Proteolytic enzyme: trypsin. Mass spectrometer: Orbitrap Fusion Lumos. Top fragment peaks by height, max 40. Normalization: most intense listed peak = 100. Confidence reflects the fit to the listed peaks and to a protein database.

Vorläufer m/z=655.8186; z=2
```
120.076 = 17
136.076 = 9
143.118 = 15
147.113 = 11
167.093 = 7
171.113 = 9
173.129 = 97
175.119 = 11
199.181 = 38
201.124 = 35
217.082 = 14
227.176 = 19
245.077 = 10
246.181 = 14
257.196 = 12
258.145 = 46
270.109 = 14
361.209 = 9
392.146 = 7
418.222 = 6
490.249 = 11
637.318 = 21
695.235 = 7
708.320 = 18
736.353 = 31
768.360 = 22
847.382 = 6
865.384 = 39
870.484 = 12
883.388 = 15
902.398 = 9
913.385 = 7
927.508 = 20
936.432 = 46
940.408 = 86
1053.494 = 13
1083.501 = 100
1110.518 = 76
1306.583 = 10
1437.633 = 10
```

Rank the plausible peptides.
SLGLGDMFEDVK (near certain)

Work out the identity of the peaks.
- internal LG-CO, 143.118
- y1, 147.113
- internal LG, 171.113
- a2, 173.129
- b2, 201.124
- internal ED-CO, 217.082
- internal ED, 245.077
- y2, 246.181
- b3, 258.145
- y3, 361.209
- internal FED, 392.146
- y4, 490.249
- y5, 637.318
- y6, 768.360
- y7-H2O, 865.384
- y7, 883.388
- y8, 940.408
- y9, 1053.494
- y10, 1110.518